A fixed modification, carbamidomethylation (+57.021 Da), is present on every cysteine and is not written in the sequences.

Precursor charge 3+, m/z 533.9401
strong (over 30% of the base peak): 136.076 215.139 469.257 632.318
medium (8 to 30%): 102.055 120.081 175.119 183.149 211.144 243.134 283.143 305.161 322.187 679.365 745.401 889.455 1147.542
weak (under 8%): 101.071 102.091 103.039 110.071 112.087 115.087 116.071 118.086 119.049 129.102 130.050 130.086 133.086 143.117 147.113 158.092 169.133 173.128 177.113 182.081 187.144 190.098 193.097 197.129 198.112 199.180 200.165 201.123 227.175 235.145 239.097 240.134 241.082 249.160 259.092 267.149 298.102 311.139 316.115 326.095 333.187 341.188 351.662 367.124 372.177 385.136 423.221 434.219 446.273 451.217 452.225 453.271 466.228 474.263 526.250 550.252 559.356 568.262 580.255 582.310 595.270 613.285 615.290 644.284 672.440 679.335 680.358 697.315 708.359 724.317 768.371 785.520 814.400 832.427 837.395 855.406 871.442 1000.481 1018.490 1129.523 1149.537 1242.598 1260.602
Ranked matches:
#1 IEPLEEGSIYFFR (confidence 0.99)
Modifications: none
Monoisotopic mass: 1598.7981 Da
Mass error: +0.3 ppm
Share of listed intensity explained: 75%
Bonds covered: 11 of 12
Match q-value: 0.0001
From protein: Titin isoform X1 (ttn.2, A0AC58GHF7)
Location: 21792-21804
Protein's organism: Danio rerio
Neutral mass: 1598.798 Da
Fragment matches: y4+ 632.318, immonium Y 136.076, y3+ 469.257, a2+ 215.139, b2+ 243.134, int PL-CO 183.149, y1+ 175.119, immonium F 120.081, int PL 211.144, y2+ 322.187, y5+ 745.401, y9+ 1147.542, immonium E 102.055, y7+ 889.455, int YF-CO 283.143, y2-NH3+ 305.161, int SI-CO 173.128, y8+ 1018.490, y9-H2O+ 1129.523, int PLEEG 526.250, b8-H2O+ 837.395, b8+ 855.406, y10+ 1260.602, int PLEEGS 613.285, y8-H2O+ 1000.481, y3-NH3+ 452.225, y4-NH3+ 615.290, y6+ 832.427, b5+ 582.310, int EE-H2O 241.082, int SI 201.123, int YF 311.139, y1-NH3+ 158.092, int EEG-H2O 298.102, int EE 259.092, b4+ 453.271, int LEE 372.177, y7-H2O+ 871.442, int EEG 316.115, b7+ 768.371, immonium R-NH3 112.087, y10-H2O+ 1242.598, y11++ 679.335

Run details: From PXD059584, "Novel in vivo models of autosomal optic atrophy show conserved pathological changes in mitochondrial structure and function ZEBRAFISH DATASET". organism=Danio rerio. For digestion, trypsin was used. Acquisition instrument: Q Exactive. Note that fragments of known charge are reported as if singly charged.